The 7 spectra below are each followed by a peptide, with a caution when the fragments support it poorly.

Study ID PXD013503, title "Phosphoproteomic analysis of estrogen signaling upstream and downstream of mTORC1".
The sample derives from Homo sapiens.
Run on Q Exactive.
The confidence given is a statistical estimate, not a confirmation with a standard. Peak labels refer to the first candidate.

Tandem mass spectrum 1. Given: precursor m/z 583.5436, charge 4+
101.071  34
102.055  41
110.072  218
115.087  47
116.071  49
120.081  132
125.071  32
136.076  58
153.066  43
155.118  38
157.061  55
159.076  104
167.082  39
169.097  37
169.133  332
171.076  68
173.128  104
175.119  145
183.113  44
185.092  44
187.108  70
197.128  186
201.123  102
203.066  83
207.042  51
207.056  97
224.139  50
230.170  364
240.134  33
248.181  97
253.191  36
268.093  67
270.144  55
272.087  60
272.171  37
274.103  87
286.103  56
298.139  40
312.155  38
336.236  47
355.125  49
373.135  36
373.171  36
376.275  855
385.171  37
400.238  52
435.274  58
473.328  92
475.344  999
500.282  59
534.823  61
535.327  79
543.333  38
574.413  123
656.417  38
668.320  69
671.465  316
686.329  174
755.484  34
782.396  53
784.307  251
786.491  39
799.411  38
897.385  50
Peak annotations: no ion series assigned
Rank 1: unassigned
Precursor neutral mass: 2330.145 Da

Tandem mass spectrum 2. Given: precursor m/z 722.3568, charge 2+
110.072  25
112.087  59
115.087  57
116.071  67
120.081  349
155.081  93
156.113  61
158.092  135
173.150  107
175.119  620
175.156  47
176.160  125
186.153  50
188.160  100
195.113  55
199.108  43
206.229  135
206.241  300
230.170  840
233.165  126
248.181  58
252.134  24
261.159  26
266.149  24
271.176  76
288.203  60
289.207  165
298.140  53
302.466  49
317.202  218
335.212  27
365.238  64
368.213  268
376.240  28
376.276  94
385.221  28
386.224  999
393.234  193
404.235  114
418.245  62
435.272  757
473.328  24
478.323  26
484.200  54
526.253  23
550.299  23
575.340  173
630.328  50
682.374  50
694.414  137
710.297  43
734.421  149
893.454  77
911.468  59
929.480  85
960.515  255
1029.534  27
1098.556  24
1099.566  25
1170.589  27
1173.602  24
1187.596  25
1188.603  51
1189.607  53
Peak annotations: 175.119 [y1 +R] | 288.203 [y2 +I] | 435.272 [y3 +F] | 550.299 [y4 +D] | 734.421 [y6 +AL] | 960.515 [y8 +PE] | 317.202 [b1 +[TMT6plex]-S] | 484.200 [b2 +S[Phospho]] | 710.297 [b4 +PE] | 158.092 [y1-NH3] | 271.176 [y2-NH3] | 418.245 [y3-NH3] | 1029.534 [y9-H3PO4] | 386.224 [b2-H3PO4] | 911.468 [b7-H3PO4] | 289.207 [a1] | 233.165 [int FI-CO] | 261.159 [int FI] | 298.140 [int PEA] | 526.253 [int PEALD] | 112.087 [immonium R-NH3] | 120.081 [immonium F] | 230.170 [tag ion]
Rank 1: [TMT6plex]-SS[Phospho]PEALDFIR 0.99
Elemental formula: C58[13C]4H100N14[15N]O22P
Explained intensity: 63%
Precursor neutral mass: 1442.699 Da
Stretches of unproven order: P3-E4, A5-L6

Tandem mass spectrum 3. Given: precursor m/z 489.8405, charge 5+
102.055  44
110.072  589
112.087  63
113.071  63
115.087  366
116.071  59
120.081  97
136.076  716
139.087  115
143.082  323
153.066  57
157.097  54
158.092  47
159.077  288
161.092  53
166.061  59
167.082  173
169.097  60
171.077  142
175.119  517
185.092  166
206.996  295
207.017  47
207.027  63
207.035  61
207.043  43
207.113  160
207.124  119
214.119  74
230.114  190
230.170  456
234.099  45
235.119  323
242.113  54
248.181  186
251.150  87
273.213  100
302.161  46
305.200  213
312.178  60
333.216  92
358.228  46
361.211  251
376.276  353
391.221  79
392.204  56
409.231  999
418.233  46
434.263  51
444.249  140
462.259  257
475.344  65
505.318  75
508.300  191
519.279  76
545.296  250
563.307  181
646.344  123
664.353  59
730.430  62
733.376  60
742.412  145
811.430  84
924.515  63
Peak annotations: no ion series assigned
Rank 1: not identified
Precursor neutral mass: 2444.166 Da

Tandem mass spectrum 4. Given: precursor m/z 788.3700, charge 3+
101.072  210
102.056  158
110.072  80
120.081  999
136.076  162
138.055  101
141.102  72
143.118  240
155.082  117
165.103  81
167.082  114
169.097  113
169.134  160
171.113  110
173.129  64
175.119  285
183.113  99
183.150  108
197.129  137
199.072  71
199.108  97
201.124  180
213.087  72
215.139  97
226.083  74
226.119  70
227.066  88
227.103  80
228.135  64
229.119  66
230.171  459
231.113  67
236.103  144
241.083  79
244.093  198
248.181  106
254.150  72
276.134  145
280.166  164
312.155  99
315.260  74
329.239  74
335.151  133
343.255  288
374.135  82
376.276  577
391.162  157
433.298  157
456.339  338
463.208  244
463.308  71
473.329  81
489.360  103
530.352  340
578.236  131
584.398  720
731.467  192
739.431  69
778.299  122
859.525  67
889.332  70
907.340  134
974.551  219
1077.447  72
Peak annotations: 175.119 [y1 +R] | 335.151 [y2 +C[Carbamidomethyl]] | 463.208 [y3 +Q] | 578.236 [y4 +D] | 343.255 [b1 +[TMT6plex]-L] | 456.339 [b2 +L] | 584.398 [b3 +Q] | 731.467 [b4 +F] | 859.525 [b5 +Q] | 974.551 [b6 +D] | 778.299 [y6-H3PO4] | 907.340 [y7-H3PO4] | 1077.447 [y9-H3PO4] | 315.260 [a1] | 391.162 [int FQD] | 101.072 [immonium Q] | 102.056 [immonium E] | 120.081 [immonium F] | 230.171 [tag ion]
Rank 1: [TMT6plex]-LLQFQDLTGIES[Phospho]MDQC[Carbamidomethyl]R 0.99
Elemental formula: C94[13C]4H161N25[15N]O35PS2
Explained intensity: 48%
Precursor neutral mass: 2362.088 Da
Stretches of unproven order: L7-M13

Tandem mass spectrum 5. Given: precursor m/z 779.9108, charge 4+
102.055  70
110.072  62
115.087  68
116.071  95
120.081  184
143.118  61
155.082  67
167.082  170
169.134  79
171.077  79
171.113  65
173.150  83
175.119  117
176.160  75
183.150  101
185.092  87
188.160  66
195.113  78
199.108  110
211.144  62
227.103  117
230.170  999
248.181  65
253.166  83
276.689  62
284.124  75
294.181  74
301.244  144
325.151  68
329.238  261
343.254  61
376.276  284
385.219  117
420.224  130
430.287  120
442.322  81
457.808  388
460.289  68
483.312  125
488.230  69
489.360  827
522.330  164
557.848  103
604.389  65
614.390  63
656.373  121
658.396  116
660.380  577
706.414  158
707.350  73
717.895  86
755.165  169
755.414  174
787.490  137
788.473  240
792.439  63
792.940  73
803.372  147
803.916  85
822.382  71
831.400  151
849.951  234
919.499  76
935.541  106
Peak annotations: 376.276 [y1 +K[TMT6plex]] | 489.360 [y2 +L] | 604.389 [y3 +D] | 788.473 [y5 +PS] | 935.541 [y6 +F] | 660.380 [y9^2 +LRD] | 717.895 [y10^2 +D] | 803.916 [y12^2 +GD] | 329.238 [b1 +[TMT6plex]-V] | 442.322 [b2 +I] | 457.808 [b4^2 +K[TMT6plex]D] | 522.330 [b5^2 +E] | 557.848 [b6^2 +A] | 614.390 [b7^2 +L] | 294.181 [y3-NH3^2] | 706.414 [b9-H3PO4^2] | 792.439 [b11-H3PO4^2] | 849.951 [b12-H3PO4^2] | 301.244 [a1] | 755.165 [prec-H3PO4^4] | 167.082 [int PS-H2O] | 185.092 [int PS] | 385.219 [int DLR] | 102.055 [immonium E] | 120.081 [immonium F] | 230.170 [tag ion] | 755.414 [prec-H3PO4^4 M+1] | 792.940 [b11-H3PO4^2 M+1]
Rank 1: [TMT6plex]-VIK[TMT6plex]DEALS[Phospho]DGDDLRDFPSDLK[TMT6plex] isolated at M+1 0.99
Elemental formula: C125[13C]12H223N29[15N]3O47P
Explained intensity: 65%
Precursor neutral mass: 3115.614 Da (M+1 peak)
Stretches of unproven order: K3-D4, S8-D9, G10-D11, L13-D15, P17-S18

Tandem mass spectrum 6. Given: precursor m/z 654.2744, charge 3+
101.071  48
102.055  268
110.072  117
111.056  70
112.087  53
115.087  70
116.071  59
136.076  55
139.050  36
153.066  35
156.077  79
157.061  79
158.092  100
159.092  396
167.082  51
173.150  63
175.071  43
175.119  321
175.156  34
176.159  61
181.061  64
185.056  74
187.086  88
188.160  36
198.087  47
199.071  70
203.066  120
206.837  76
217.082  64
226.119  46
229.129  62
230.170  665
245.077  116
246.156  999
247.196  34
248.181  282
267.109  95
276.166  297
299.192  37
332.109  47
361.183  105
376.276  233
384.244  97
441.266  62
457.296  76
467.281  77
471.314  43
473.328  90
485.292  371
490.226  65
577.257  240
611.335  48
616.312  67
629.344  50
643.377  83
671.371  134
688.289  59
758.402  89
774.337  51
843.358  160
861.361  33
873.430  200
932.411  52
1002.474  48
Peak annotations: 175.119 [y1 +R] | 246.156 [y2 +A] | 361.183 [y3 +D] | 490.226 [y4 +E] | 577.257 [y5 +S] | 384.244 [b2 +[TMT6plex]-PG] | 485.292 [b3 +T] | 671.371 [b4 +W] | 758.402 [b5 +S] | 873.430 [b6 +D] | 1002.474 [b7 +E] | 158.092 [y1-NH3] | 229.129 [y2-NH3] | 688.289 [y6-NH3] | 774.337 [y7-H3PO4] | 467.281 [b3-H2O] | 457.296 [a3] | 643.377 [a4] | 175.071 [int SD-CO] | 185.056 [int SD-H2O] | 199.071 [int ES-H2O] | 203.066 [int SD] | 217.082 [int ES] | 245.077 [int DE] | 332.109 [int SDE] | 101.071 [immonium Q] | 102.055 [immonium E] | 112.087 [immonium R-NH3] | 159.092 [immonium W] | 230.170 [tag ion]
Rank 1: [TMT6plex]-PGTWSDESS[Phospho]QSEDAR 0.80 / [TMT6plex]-PGTWSDES[Phospho]SQSEDAR 0.20
Precursor neutral mass: 1959.801 Da

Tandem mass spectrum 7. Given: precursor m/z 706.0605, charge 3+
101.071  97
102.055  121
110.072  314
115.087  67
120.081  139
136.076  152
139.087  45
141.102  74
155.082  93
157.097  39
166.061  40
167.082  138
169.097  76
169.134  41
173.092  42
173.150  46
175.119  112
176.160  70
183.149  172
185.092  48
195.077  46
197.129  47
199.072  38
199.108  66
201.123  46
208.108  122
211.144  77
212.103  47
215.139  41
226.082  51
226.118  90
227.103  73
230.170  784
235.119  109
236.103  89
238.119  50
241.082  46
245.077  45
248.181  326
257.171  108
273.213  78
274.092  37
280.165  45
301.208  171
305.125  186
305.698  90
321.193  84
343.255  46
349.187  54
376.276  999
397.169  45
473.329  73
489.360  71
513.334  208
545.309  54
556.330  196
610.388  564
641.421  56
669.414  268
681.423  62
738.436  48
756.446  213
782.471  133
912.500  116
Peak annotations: no ion series assigned
Rank 1: unknown
Precursor neutral mass: 2115.160 Da